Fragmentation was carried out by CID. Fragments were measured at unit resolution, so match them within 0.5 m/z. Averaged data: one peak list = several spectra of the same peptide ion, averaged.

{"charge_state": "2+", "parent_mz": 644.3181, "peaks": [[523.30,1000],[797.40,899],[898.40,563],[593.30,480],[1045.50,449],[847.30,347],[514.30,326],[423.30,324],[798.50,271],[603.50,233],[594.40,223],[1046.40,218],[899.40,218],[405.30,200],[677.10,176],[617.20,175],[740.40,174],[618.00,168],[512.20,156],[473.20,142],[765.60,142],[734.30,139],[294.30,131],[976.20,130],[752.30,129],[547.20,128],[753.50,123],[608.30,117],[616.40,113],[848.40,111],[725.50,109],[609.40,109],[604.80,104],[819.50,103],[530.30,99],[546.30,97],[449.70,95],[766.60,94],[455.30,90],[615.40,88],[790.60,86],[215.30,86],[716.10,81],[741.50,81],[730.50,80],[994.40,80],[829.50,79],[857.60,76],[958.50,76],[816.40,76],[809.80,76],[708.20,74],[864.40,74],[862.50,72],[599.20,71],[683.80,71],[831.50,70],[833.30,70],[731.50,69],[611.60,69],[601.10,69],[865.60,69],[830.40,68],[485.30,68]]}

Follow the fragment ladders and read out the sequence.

The precursor is at m/z 644.3181, its charge is 2+, and its neutral mass is 1286.622 Da.

Starting from water plus a proton (19.018), the y series reads from the C-terminus:
y2 294.30: +275.28 = maybe F + K/Q, or K/Q + M(+15.99); order not shown
y3 423.30: +129.00 = E
y5 593.30: +170.00 = maybe A + V, or G + L/I; order not shown
y6 740.40: +147.10 = possibly F, or M(+15.99)
y7 797.40: +57.00 = G
y8 898.40: +101.00 = T
y9 1045.50: +147.10 = F
Gap between the last y ion and the whole peptide (MH+): 242.13 = maybe E + L/I, or K/Q + N; order not shown

b series (read from the N-terminus; start 1.007, a proton):
b 752.30: +751.29 = an unresolved gap
b 994.40: +242.10 = maybe E + L/I, or K/Q + N; order not shown
The gap from the last b ion to the whole peptide (MH+, less water) is 275.22, which corresponds to maybe F + K/Q, or K/Q + M(+15.99); order not shown

b 752.30 plus y 593.30 differs from the neutral mass plus two protons by 56.96 = G
b 752.30 plus y 423.30 differs from the neutral mass plus two protons by 113.04 = L/I

Result: [242.13 Da]FTG[147.10 Da]GLE[275.28 Da], incomplete where a mass is shown. Each L may be isoleucine.

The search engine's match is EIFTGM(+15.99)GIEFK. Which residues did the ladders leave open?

242.13 Da is EI, whose residues add up to 242.127.
147.10 Da is M(+15.99), whose residues add up to 147.035.
275.28 Da is FK, whose residues add up to 275.163.
Total: 1286.622 Da calculated, 1286.622 Da from the precursor.

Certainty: confident
Fragment matches:
mz,ion
294.30,y2
423.30,y3
449.70,y8++
473.20,b4-H2O
514.30,y9-H2O++
523.30,y9++
530.30,b5-H2O
593.30,y5
594.40,y5 13C
734.30,b7-H2O
740.40,y6
741.50,y6 13C
752.30,b7
797.40,y7
798.50,y7 13C
898.40,y8
899.40,y8 13C
994.40,b9
1045.50,y9
1046.40,y9 13C